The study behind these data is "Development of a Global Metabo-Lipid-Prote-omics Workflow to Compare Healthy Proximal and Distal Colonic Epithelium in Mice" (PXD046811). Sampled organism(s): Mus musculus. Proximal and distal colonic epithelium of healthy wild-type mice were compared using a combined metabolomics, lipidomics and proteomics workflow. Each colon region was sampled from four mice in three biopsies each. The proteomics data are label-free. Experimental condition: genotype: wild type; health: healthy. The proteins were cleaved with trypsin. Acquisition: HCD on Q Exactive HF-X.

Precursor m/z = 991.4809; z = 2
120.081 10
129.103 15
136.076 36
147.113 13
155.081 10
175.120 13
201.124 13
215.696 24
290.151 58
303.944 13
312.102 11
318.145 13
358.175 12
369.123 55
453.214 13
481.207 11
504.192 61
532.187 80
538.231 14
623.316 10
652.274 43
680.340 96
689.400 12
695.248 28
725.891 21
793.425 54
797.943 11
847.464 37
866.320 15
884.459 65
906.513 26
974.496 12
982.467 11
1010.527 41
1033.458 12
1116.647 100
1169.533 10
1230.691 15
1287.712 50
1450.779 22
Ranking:
1) C(pyrocam)APGYYGNPLLIGSTC(cam)KK 0.75
2) another sequence or form 0.25
Assigned peaks: 147.113 (y_1); 623.316 (y_5); 680.340 (y_6); 793.425 (y_7); 906.513 (y_8); 1116.647 (y_10); 1230.691 (y_11); 1287.712 (y_12); 1450.779 (y_13); 725.891 (y_13(2+)); 884.459 (y_16(2+)); 312.102 (b_3); 369.123 (b_4); 532.187 (b_5); 695.248 (b_6); 866.320 (b_8); 129.103 (y_1-18); 504.192 (a_5); 982.467 (precursor-18(2+)); 155.081 (int(PG)); 318.145 (int(PGY)); 481.207 (int(PGYY)); 538.231 (int(PGYYG)); 652.274 (int(PGYYGN)); 136.076 (Y immonium)